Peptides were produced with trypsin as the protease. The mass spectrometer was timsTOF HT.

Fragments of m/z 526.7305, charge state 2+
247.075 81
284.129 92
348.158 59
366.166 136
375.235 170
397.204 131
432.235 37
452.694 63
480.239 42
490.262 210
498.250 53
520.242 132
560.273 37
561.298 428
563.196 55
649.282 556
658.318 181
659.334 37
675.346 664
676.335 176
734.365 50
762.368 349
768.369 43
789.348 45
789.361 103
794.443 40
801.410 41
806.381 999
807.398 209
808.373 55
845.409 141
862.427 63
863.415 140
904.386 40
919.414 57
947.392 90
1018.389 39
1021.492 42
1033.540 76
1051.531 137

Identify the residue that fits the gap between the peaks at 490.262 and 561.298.
The spacing comes out at 71.036. That corresponds to alanine (A), residue mass 71.037.

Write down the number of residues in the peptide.
9 residues in total.

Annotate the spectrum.
y3 (375.235) | y4 (490.262) | y5 (561.298) | y6 (675.346) | y7 (806.381) | b2 (247.075) | b5 (563.196) | y6-NH3 (658.318) | y7-NH3 (789.361) | y8-H2O (919.414)

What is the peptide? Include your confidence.
DMMNADISR
How sure: confident, 99%